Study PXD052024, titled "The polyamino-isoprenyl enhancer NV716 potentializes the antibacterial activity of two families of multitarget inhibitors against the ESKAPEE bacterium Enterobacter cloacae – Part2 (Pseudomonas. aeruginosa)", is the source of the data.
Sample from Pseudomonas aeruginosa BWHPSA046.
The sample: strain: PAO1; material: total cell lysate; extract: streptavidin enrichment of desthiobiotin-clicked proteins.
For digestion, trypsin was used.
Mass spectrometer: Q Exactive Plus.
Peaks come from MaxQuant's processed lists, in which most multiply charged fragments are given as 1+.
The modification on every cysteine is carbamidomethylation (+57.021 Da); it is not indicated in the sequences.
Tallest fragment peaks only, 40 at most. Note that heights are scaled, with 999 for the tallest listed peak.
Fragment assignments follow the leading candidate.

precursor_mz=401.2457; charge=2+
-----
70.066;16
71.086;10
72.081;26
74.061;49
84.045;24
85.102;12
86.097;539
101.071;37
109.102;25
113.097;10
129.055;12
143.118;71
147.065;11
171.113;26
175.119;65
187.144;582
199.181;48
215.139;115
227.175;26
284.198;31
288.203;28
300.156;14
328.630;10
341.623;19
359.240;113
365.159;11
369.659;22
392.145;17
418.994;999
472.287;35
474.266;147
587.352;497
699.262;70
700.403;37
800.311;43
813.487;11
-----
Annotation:
175.119  y1 +R
288.203  y2 +I
359.240  y3 +A
474.266  y4 +D
587.352  y5 +L
215.139  b2 +TL
74.061  a1
187.144  a2
199.181  int. LL-CO
227.175  int. LL
300.156  int. LDA
86.097  Imm-L/I
Interpretation: TLLDAIR, probability 98%
Theoretical neutral mass: 800.4756 Da
Backbone bonds with an ion: 5 of 6
Precursor neutral mass: 800.477 Da